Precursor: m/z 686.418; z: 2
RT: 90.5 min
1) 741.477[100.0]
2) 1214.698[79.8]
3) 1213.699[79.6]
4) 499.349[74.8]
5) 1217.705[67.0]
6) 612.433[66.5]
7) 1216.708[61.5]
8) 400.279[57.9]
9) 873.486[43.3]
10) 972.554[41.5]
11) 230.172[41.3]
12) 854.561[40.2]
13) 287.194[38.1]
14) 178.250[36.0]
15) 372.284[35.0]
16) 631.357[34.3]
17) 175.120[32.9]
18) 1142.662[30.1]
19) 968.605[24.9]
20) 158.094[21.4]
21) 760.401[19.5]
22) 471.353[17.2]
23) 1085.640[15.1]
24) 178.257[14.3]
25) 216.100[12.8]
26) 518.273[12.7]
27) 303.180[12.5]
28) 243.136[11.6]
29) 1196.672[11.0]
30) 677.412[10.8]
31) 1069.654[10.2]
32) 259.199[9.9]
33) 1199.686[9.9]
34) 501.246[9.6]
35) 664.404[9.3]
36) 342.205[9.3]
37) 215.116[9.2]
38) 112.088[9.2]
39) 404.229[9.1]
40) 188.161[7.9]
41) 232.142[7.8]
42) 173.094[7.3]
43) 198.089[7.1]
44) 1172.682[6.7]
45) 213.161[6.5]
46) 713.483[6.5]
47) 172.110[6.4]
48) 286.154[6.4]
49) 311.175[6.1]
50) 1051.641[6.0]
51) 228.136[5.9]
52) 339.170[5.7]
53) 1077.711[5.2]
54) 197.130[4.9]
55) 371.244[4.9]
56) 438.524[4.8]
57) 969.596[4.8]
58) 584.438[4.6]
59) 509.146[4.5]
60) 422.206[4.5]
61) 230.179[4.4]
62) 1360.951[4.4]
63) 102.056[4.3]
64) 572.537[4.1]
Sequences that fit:
- (tmt)-GLVIELNTAGR | 99%
Molecular formula: C57[13C]4H107N16[15N]O18
Calculated mass: 1370.8085 Da
Share of listed intensity explained: 65%
Backbone bonds with an ion: 10 of 10
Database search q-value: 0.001
Protein match: Histidinol-phosphatase (Dhaf_4086, B8FT79)
Residues: 174-184
Residues whose order the peaks leave open: none
Fragment matches: 102.056 is imm(E); 112.088 is imm(R-NH3); 158.094 is y1-NH3; 173.094 is int(TA); 175.120 is y1; 198.089 is int(NT-H2O); 213.161 is int(LV); 215.116 is y2-NH3; 216.100 is int(NT); 228.136 is int(LN); 230.172 is intact tag; 232.142 is y2; 243.136 is int(IE); 259.199 is a1; 286.154 is y3-NH3; 287.194 is b1; 303.180 is y3; 342.205 is int(VIE); 372.284 is a2; 400.279 is b2; 404.229 is y4; 471.353 is a3; 499.349 is b3; 501.246 is y5-NH3; 518.273 is y5; 584.438 is a4; 612.433 is b4; 631.357 is y6; 677.412 is p-H2O 2+; 713.483 is a5; 741.477 is b5; 760.401 is y7; 854.561 is b6; 873.486 is y8; 968.605 is b7; 972.554 is y9; 1051.641 is b8-H2O; 1069.654 is b8; 1085.640 is y10

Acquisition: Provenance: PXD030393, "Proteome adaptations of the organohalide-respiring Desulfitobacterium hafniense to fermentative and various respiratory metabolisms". Sampled organism(s): Desulfitobacterium hafniense DCB-2. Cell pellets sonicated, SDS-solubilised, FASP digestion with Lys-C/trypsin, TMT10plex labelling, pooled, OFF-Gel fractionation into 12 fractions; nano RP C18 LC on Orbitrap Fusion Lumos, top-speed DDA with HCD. The enzyme used for digestion was trypsin. The measurements used Orbitrap Fusion Lumos as the mass spectrometer and HCD for fragmentation.